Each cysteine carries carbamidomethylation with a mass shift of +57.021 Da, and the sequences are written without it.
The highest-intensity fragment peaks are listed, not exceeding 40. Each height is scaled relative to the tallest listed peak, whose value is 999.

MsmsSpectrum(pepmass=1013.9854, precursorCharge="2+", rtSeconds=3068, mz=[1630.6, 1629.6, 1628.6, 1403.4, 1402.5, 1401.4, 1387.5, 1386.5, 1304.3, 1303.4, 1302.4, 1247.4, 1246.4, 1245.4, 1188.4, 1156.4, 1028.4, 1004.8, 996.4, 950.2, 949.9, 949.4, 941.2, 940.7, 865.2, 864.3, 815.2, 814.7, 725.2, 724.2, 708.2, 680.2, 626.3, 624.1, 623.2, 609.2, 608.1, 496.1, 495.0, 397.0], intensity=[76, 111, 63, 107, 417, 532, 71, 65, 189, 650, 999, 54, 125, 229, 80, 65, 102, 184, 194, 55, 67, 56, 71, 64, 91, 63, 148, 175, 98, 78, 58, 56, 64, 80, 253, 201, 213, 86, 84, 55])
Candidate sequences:
1. EGLVNIVGGCCGSTPEHIK (secure, 99%)
Formula: C84H139N25O29S2 | Mass error: -2.4 ppm | Share of listed intensity explained: 65% | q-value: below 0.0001 | Precursor neutral mass: 2025.956 Da | Residues whose order the peaks leave open: G2-L3, N5-I6, G9-C10, C11-S13, P15-E16, H17-K19
Peak identities: 1302.4 y12, 1401.4 y13, 1402.5 y13 isotope, 623.2 y5, 1245.4 y11, 608.1 b6-H2O, 1004.8 precursor-H2O^2, 814.7 y15^2, 1246.4 y11 isotope, 1028.4 y9, 725.2 b7, 496.1 b5-NH3, 495.0 b5-H2O, 624.1 y5 isotope, 724.2 y6, 1387.5 b14-NH3, 1386.5 b14-H2O, 626.3 b6, 864.3 y16^2, 1628.6 y15, 708.2 b7-NH3, 949.4 y18^2, 397.0 y3

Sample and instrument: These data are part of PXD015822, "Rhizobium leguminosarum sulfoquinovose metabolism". Organism of origin: Rhizobium cf. leguminosarum. Sample details: material: whole cell lysate; treatment: sulfoquinovose. Proteolysis was carried out with trypsin. Tandem mass spectra were obtained on LTQ Orbitrap Elite by means of CID fragmentation. Fragment tolerance: 0.5 m/z.